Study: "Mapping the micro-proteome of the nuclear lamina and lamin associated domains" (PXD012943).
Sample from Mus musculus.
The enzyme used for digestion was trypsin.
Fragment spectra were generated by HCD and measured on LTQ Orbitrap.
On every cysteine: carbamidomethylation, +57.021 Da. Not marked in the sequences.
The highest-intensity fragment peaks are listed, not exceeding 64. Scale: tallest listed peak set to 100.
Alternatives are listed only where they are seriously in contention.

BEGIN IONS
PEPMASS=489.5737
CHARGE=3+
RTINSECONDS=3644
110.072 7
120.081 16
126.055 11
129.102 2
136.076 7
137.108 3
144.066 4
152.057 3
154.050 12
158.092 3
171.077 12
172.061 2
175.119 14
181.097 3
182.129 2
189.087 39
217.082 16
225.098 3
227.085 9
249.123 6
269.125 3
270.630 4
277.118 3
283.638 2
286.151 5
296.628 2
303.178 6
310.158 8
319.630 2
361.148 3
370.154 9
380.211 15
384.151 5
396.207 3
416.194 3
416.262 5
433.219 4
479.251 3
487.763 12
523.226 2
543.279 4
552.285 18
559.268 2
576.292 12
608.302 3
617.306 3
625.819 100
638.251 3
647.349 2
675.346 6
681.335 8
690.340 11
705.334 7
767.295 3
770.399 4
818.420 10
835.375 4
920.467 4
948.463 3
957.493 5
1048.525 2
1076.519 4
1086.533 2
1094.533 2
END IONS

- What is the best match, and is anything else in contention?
  SEFERLECLQR, 99%

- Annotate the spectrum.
  y1 at 175.119; y2 at 303.178; y3 at 416.262; y4 at 576.292; y5 at 705.334; y6 at 818.420; y7^2+ at 487.763; y8^2+ at 552.285; y9^2+ at 625.819; y10^2+ at 690.340; b2 at 217.082; y1-NH3 at 158.092; y2-NH3 at 286.151; y4-NH3 at 559.268; y7-NH3 at 957.493; y7-NH3^2+ at 479.251; y8-NH3 at 1086.533; y8-H2O^2+ at 543.279; y9-NH3^2+ at 617.306; y10-H2O^2+ at 681.335; a2 at 189.087; EF-CO internal at 249.123; EF internal at 277.118; FER internal at 433.219; immonium F at 120.081

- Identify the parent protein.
  Plectin (Plec, Q9QXS1), residues 534 to 544.